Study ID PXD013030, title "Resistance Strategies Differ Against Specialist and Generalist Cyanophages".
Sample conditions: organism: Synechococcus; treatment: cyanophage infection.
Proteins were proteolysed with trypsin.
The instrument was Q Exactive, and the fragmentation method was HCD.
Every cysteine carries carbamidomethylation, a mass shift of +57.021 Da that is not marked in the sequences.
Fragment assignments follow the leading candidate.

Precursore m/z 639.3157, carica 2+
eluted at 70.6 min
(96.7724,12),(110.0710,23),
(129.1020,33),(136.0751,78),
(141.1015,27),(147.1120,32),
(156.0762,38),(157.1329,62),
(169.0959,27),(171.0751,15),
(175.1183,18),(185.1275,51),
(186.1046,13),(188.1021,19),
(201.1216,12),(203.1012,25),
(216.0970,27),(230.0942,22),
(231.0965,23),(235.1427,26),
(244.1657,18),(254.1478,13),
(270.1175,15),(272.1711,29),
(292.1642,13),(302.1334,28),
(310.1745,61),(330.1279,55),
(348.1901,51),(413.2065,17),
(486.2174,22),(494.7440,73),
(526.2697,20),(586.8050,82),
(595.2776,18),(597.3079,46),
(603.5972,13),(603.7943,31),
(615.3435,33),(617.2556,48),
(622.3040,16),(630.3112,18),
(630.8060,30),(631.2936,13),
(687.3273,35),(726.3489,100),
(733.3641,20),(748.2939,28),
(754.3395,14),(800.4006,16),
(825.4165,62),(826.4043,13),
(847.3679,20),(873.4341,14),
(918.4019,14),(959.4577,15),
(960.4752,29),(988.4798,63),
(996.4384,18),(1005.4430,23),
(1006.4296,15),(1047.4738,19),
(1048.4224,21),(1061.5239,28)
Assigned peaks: 110.0710 (Imm-H), 141.1015 (a2), 156.0762 (y1), 169.0959 (b2), 270.1175 (y2), 595.2776 (y10-NH3 2+), 603.7943 (y10 2+), 630.3112 (precursor-H2O 2+), 630.8060 (precursor-NH3 2+), 754.3395 (y6), 996.4384 (y8)
Best match: APLNQQEVQNH, 70%; something unlisted, 30%
Precursor neutral mass: 1276.617 Da